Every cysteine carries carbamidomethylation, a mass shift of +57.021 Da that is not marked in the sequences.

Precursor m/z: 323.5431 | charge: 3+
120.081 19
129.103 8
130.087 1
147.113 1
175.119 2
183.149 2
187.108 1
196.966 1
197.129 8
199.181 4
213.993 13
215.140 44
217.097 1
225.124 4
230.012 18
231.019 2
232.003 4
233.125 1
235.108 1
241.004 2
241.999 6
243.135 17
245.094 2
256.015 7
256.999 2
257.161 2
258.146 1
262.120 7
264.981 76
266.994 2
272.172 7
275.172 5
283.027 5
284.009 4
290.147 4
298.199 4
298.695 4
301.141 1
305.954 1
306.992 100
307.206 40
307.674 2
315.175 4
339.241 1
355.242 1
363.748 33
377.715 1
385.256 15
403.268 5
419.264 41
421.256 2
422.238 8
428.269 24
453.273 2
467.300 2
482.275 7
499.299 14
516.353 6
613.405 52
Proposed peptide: LELPLKQK - 0.99
Theoretical neutral mass: 967.6066 Da
Error: +0.9 ppm
Matched intensity: 47%
Protein: Cullin-5 (CUL5, Q93034)
Position in protein: 385-392
Taxon: Homo sapiens
Observed mass: 967.607 Da
Peak assignments:
y1-H2O 129.103
y1-NH3 130.087
y1 147.113
a2 215.140
b2-H2O 225.124
b2 243.135
y2-H2O 257.161
y2-NH3 258.146
y2 275.172
y5-NH3++ 298.695
y5++ 307.206
int PLK 339.241
y6++ 363.748
y3-H2O 385.256
y3 403.268
y7-H2O++ 419.264
y7++ 428.269
b4 453.273
int PLKQ 467.300
y4 516.353
y5 613.405

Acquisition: The sample material stems from Homo sapiens. Digested with trypsin. Dissociation method: HCD.